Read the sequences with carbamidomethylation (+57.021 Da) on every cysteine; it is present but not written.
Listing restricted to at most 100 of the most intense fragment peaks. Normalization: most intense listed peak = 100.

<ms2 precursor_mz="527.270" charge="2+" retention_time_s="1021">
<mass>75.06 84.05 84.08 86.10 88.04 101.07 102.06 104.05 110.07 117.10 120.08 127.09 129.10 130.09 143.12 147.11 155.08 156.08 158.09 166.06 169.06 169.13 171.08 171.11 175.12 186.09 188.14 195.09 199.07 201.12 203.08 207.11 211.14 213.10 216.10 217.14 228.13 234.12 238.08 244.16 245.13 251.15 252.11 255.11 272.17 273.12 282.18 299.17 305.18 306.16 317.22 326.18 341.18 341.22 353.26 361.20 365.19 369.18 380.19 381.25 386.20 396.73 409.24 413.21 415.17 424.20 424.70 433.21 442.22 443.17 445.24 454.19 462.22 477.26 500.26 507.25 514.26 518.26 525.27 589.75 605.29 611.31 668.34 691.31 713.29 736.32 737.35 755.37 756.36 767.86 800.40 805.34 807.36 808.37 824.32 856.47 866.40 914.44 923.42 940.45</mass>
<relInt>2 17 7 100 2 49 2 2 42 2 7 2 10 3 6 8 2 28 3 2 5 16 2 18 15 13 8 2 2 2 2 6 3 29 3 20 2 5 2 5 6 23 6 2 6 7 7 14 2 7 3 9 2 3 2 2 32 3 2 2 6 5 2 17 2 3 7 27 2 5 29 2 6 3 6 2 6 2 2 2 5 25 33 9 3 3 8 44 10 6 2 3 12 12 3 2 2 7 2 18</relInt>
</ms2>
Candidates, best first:
1. LGQSGPTSLGH (confidence 99%)
Calculated monoisotopic mass: 1052.5251 Da | Organism: Nezara viridula | Termini: one end was not made by the enzyme | Order not fixed by the main ion series: none
Labelled peaks: {"84.05": "immonium Q-NH3", "86.10": "immonium L/I", "101.07": "immonium Q", "110.07": "immonium H", "127.09": "int GP-CO", "143.12": "a2", "155.08": "int GP", "156.08": "y1", "158.09": "int GQ-CO", "171.11": "b2", "186.09": "int GQ", "195.09": "y2-H2O", "201.12": "int SL", "213.10": "y2", "216.10": "int QS", "255.11": "int GQS-H2O", "273.12": "int GQS", "299.17": "b3", "306.16": "y6²⁺", "326.18": "y3", "369.18": "b4-NH3", "386.20": "b4", "413.21": "y4", "433.21": "y9-H2O²⁺", "442.22": "y9²⁺", "462.22": "y10-NH3²⁺", "514.26": "y5", "518.26": "parent-H2O²⁺", "611.31": "y6", "668.34": "y7", "755.37": "y8", "866.40": "y9-NH3", "923.42": "y10-NH3", "940.45": "y10"}

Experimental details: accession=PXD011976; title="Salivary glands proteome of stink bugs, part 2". Taxon: Nezara viridula. Recorded for this sample: material: salivary glands; sex and stage: mature female; extract: soluble protein extract, trypsin digest. Protein cleavage by trypsin. Data were collected on Q Exactive Plus.